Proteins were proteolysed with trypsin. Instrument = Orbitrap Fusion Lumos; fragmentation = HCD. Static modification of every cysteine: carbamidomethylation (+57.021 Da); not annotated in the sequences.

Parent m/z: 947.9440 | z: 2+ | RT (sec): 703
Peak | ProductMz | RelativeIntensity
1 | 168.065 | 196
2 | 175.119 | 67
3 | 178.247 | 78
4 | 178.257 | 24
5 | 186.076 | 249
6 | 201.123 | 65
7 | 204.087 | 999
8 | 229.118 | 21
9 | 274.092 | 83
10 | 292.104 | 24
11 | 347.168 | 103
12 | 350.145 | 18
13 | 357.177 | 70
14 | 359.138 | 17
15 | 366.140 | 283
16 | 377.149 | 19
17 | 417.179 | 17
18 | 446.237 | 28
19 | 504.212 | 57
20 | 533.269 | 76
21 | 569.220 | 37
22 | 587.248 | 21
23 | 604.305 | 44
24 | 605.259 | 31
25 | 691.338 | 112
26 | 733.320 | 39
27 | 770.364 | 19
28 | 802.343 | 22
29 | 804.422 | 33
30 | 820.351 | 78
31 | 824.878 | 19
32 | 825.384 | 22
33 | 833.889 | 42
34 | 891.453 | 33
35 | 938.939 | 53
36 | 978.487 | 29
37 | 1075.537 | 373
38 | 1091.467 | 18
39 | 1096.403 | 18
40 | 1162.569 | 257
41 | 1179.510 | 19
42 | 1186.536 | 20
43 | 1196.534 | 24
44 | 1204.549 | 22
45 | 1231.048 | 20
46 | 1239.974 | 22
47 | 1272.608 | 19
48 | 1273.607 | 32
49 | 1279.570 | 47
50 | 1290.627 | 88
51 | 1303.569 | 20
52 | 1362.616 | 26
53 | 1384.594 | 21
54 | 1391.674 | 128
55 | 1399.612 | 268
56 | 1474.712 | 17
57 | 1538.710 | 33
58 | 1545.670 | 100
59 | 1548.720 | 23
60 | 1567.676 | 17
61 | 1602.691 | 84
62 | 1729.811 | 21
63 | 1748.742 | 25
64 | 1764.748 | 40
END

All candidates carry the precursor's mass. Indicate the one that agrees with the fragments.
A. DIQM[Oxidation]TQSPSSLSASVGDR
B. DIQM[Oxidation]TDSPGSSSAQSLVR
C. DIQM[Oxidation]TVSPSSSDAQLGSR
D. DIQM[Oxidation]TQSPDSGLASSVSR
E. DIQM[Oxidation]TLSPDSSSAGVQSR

A

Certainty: 0.99
Fragment annotation: 1075.537 = y11 | 1162.569 = y12 | 1391.674 = y14 | 691.338 = y7 | 347.168 = y3 | 1290.627 = y13 | 820.351 = b7 | 533.269 = y5 | 357.177 = b3 | 175.119 = y1 | 201.123 = a2 | 504.212 = b4 | 938.939 = precursor-H2O^2+ | 604.305 = y6 | 833.889 = y16^2+ | 733.320 = b6 | 891.453 = y9 | 804.422 = y8 | 1538.710 = y15 | 1273.607 = y13-NH3 | 605.259 = b5 | 978.487 = y10 | 446.237 = y4 | 1362.616 = b13 | 1548.720 = b15 | 1204.549 = b11 | 825.384 = y16-NH3^2+ | 802.343 = b7-H2O | 229.118 = b2 | 587.248 = b5-H2O | 1186.536 = b11-H2O | 824.878 = y16-H2O^2+ | 377.149 = internal QM[Oxidation]T | 1272.608 = y13-H2O | 1091.467 = b10 | 1474.712 = y15-CH4SO | 359.138 = internal QM[Oxidation]T-H2O